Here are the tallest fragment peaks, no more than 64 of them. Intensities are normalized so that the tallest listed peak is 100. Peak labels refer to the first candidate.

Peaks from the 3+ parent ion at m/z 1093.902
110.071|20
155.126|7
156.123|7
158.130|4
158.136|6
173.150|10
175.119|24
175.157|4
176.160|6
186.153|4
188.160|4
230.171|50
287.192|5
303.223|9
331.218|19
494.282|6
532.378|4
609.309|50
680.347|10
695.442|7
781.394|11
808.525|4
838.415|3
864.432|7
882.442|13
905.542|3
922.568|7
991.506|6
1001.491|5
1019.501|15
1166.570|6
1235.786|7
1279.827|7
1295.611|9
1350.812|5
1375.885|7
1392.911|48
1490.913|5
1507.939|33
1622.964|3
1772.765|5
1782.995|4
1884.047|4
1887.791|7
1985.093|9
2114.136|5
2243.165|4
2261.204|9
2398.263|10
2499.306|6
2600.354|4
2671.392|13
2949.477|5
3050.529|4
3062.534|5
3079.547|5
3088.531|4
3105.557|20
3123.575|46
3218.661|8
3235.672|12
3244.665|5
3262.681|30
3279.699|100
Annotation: 175.119 [y1 +R], 532.378 [y2 +K[TMT6plex]], 695.442 [y3 +Y], 808.525 [y4 +I], 922.568 [y5 +N], 1279.827 [y6 +K[TMT6plex]], 1392.911 [y7 +I], 1507.939 [y8 +D], 1622.964 [y9 +D], 1782.995 [y10 +C[Carbamidomethyl]], 1884.047 [y11 +T], 1985.093 [y12 +T], 2114.136 [y13 +E], 2261.204 [y14 +F], 2398.263 [y15 +H], 2499.306 [y16 +T], 2600.354 [y17 +T], 2671.392 [y18 +A], 2949.477 [y20 +YD], 331.218 [b1 +[TMT6plex]-T], 494.282 [b2 +Y], 609.309 [b3 +D], 680.347 [b4 +A], 781.394 [b5 +T], 882.442 [b6 +T], 1019.501 [b7 +H], 1166.570 [b8 +F], 1295.611 [b9 +E], 1772.765 [b13], 1887.791 [b14 +D], 905.542 [y5-NH3], 1375.885 [y7-NH3], 1490.913 [y8-NH3], 864.432 [b6-H2O], 1001.491 [b7-H2O], 303.223 [a1], 991.506 [a7], 3279.699 [precursor], 110.071 [immonium H], 230.171 [tag ion]
Assignment: [TMT6plex]-TYDATTHFETTC[Carbamidomethyl]DDIK[TMT6plex]NIYK[TMT6plex]R, confident
Mods: a TMT 6/10/11-plex tag on the N-terminus, carbamidomethylation on C12, a TMT 6/10/11-plex tag on K16 and a TMT 6/10/11-plex tag on K20
Molecular formula: C136[13C]12H230N33[15N]3O45S
Theoretical neutral mass: 3278.6850 Da
From protein: Rab GDP dissociation inhibitor beta (GDI2, P50395)
Measured neutral mass: 3278.684 Da
Residues whose order the peaks leave open: none

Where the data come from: Organism(s): Homo sapiens. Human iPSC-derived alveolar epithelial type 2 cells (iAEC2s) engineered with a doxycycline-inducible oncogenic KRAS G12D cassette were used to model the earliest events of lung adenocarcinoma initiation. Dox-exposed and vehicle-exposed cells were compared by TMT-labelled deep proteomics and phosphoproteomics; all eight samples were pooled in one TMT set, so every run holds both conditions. Conditions of this sample: strain: iPSC line with NKX2-1 GFP and SFTPC tdTomato reporters; material: iPSC-derived alveolar epithelial type 2 cells; genotype: doxycycline-inducible KRAS G12D in AAVS1; extract: whole proteome; tmt mix: doxycycline vs vehicle. Protease used: trypsin. Measured on Q Exactive HF-X. Fragment m/z values are singly charged equivalents where a charge could be assigned, and as recorded otherwise.